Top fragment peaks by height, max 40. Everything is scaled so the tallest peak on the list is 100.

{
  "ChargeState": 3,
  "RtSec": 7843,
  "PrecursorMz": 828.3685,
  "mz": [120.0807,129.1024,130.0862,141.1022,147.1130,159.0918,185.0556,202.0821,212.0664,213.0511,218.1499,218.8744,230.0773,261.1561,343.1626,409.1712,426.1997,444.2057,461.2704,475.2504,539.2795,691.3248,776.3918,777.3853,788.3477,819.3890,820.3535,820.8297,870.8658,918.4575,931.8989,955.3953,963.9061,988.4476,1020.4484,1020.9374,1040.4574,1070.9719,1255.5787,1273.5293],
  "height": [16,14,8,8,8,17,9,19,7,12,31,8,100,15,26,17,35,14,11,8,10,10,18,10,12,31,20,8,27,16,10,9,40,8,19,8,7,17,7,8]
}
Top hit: DNLTLWTSDM[Oxidation]QDEVGADDKDAK 99%
Modifications: oxidation on M10; Chemical formula: C102H159N27O43S; Precursor mass error: +1.2 ppm; Explained intensity: 77%; Bond coverage: 12 of 21; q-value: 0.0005; Organism: Physcomitrium patens; Neutral mass: 2482.084 Da; Order taken from the database: D1-N2, S8-E13, G15-A16, K19-D20
Assignments:
b2	230.0773
y17++	963.9061
b4-H2O	426.1997
y2	218.1499
y8	819.3890
y16++	870.8658
b3	343.1626
y15++	820.3535
y18++	1020.4484
a2	202.0821
immonium W	159.0918
y19++	1070.9719
y9	918.4575
y1-H2O	129.1024
b4	444.2057
y15-CH4SO++	788.3477
b2-NH3	213.0511
y4	461.2704
b5-H2O	539.2795
y6	691.3248
y17-NH3++	955.3953
y18-CH4SO++	988.4476
y1	147.1130
y1-NH3	130.0862
b2-H2O	212.0664

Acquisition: Source organism: Physcomitrium patens. Sample details: material: protonema; treatment: low light; mixed genotypes: wild type background (plastid roGFP2 sensor line) and gr1 knockout. Protein cleavage by trypsin. Instrument: Q Exactive (fragmentation by HCD).